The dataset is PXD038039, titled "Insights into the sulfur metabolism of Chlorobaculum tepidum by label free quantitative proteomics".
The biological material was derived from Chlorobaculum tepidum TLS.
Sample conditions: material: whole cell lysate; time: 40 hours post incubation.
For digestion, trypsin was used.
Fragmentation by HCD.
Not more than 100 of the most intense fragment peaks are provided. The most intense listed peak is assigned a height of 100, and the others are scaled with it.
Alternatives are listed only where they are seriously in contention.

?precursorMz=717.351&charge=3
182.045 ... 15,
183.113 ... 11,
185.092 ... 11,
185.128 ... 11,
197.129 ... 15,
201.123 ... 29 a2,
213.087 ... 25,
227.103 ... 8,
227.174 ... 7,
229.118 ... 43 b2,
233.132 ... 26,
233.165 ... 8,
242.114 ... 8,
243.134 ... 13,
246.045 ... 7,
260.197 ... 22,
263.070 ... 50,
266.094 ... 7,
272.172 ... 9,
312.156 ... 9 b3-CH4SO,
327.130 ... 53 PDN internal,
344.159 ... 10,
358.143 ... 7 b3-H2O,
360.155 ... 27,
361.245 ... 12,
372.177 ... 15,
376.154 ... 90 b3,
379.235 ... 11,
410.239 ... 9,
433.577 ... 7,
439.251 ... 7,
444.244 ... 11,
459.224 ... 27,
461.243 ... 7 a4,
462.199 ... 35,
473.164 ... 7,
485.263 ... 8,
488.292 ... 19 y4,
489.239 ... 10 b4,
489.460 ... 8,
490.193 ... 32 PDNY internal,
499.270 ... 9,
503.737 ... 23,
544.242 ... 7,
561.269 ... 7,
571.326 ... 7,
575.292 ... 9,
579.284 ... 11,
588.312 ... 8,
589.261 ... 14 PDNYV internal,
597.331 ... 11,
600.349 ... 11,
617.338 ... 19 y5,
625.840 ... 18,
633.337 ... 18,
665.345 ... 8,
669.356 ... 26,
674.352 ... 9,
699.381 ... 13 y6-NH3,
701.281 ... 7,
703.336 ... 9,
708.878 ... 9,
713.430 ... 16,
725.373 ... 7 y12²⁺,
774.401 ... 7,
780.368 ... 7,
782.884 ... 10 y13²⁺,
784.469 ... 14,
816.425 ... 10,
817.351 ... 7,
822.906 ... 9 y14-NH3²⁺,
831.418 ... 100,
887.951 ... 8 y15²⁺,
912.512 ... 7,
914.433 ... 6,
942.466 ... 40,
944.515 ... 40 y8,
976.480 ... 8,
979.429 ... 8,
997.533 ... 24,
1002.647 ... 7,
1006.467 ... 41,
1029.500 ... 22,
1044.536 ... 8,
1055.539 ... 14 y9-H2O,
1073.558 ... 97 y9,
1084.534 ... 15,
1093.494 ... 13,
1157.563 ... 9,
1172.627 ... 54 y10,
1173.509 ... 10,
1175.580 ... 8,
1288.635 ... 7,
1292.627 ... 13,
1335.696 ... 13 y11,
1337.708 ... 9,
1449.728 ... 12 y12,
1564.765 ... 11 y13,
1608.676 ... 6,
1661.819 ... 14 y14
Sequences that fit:
#1 IDM(+15.99)IPDNYVELDVENARK	0.99
Modified residues: oxidation on M3 | Intensity explained: 37% | Bonds covered: 11 of 17 | Protein match: Probable transcriptional regulatory protein CT1665 (CT1665, Q8KBW7) | Position in protein: 200-217 | Organism: Chlorobaculum tepidum | Precursor neutral mass: 2149.031 Da